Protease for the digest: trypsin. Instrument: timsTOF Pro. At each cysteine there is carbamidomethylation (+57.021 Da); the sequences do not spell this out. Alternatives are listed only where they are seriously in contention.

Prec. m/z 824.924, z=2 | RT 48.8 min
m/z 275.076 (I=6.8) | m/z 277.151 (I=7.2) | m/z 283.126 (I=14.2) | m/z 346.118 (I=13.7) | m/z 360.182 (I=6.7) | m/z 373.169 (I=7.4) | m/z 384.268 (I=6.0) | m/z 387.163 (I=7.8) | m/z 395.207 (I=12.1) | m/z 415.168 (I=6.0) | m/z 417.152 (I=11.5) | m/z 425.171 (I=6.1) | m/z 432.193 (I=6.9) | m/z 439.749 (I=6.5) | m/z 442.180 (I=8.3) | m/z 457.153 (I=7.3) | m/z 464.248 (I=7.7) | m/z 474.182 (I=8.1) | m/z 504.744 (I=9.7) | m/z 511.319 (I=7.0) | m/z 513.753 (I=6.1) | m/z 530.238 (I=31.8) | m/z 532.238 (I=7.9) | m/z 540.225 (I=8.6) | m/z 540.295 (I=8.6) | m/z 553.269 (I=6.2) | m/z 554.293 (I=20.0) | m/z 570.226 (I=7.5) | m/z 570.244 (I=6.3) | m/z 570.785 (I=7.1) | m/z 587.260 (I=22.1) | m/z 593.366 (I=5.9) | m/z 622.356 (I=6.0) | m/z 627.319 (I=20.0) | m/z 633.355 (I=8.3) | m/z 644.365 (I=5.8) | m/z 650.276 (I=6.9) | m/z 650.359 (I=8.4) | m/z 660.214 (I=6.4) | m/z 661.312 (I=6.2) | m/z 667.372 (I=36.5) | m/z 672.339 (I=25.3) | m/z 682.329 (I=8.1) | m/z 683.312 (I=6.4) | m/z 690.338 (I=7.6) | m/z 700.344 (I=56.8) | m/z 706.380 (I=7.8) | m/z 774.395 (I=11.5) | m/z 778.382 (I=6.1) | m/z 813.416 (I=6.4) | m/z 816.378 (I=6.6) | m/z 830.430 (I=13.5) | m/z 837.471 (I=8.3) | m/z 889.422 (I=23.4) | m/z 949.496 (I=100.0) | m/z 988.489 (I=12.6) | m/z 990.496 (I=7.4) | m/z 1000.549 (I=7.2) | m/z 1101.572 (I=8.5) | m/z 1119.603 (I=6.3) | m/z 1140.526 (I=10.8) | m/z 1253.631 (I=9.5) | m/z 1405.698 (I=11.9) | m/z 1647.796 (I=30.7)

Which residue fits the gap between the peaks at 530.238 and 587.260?
The residue matching the gap of 57.022 is glycine (G), residue mass 57.021.

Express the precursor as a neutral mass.
(m/z − 1.00728) × 2 = 1647.833 Da.

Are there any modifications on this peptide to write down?
None to report.

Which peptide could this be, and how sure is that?
1. NCAALGIPAGTNIIYT	0.99

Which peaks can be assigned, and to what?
[(949.496, "y9"), (700.344, "b7"), (530.238, "b5"), (587.260, "b6"), (554.293, "int PAGTNI"), (283.126, "y2"), (346.118, "b3"), (417.152, "b4"), (1253.631, "b13"), (682.329, "b7-H2O"), (706.380, "y6-H2O"), (570.226, "b6-NH3"), (275.076, "b2"), (683.312, "b7-NH3"), (1119.603, "y11")]